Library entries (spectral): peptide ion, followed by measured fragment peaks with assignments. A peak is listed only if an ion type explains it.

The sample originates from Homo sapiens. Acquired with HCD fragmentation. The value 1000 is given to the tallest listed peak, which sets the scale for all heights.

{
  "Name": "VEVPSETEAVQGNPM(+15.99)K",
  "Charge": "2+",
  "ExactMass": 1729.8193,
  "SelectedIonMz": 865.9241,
  "msms": {"147.114": [16, "y1"],"201.125": [30, "a2"],"229.120": [322, "b2"],"314.139": [21, "internal-PSE"],"328.189": [122, "b3"],"391.204": [97, "y3"],"562.268": [105, "y5"],"670.334": [31, "y13-CH4SO²⁺"],"690.328": [77, "y6"],"693.333": [30, "y13-H2O²⁺"],"702.333": [1000, "y13²⁺"],"743.354": [56, "y14-NH3²⁺"],"751.866": [306, "y14²⁺"],"860.432": [30, "y8"],"1340.643": [26, "b13"],"1403.659": [278, "y13"]}
}
Estimated confidence: 0.99

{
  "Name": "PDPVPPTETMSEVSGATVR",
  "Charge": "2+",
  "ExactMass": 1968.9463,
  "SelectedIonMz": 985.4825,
  "msms": {"169.134": [299, "internal-PV-CO"],"175.120": [22, "y1"],"185.093": [71, "a2"],"195.077": [15, "b2-H2O"],"197.130": [163, "internal-PV"],"213.088": [287, "b2"],"230.113": [13, "internal-GAT"],"292.129": [11, "b3-H2O"],"310.141": [398, "b3"],"312.156": [33, "internal-DPV"],"375.240": [20, "y3"],"381.215": [473, "a4"],"409.210": [1000, "b4"],"503.302": [19, "y5"],"506.265": [69, "b5"],"590.330": [59, "y6"],"689.394": [62, "y7"],"781.383": [372, "y15²⁺"],"833.415": [19, "b8"],"879.439": [31, "y17²⁺"],"905.475": [32, "y9"],"1137.556": [83, "y11"],"1464.694": [52, "y14"],"1561.762": [911, "y15"]}
}
Estimated confidence: 0.99